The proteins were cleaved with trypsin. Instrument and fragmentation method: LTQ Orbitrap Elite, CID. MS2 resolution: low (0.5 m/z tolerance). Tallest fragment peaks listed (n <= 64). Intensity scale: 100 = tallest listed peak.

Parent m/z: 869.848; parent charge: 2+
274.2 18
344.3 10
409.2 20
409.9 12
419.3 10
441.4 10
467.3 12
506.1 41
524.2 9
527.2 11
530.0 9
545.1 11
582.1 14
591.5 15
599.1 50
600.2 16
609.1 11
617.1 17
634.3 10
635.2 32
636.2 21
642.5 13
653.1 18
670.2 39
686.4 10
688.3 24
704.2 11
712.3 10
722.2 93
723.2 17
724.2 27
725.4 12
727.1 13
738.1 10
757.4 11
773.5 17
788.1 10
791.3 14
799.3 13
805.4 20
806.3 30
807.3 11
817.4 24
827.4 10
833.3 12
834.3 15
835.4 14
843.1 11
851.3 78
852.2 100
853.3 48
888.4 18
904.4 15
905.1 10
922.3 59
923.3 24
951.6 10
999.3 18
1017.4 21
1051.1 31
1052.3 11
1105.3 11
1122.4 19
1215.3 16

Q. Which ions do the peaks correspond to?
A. y4 (506.1) | y5 (635.2) | y6 (722.2) | y7 (851.3) | y8 (922.3) | y9 (1051.1) | y10 (1122.4) | y14++ (805.4) | b5 (617.1) | b6 (688.3) | b7 (817.4) | b8 (888.4) | b9 (1017.4) | y6-H2O (704.2) | y7-H2O (833.3) | y7-NH3 (834.3) | b5-H2O (599.1) | b6-H2O (670.2) | b9-H2O (999.3) | b11-H2O (1215.3) | y6 iso1 (723.2) | y8 iso1 (923.3) | y9 iso1 (1052.3)

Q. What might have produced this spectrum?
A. EEENDAEAESEKTEE
Match confidence: 0.99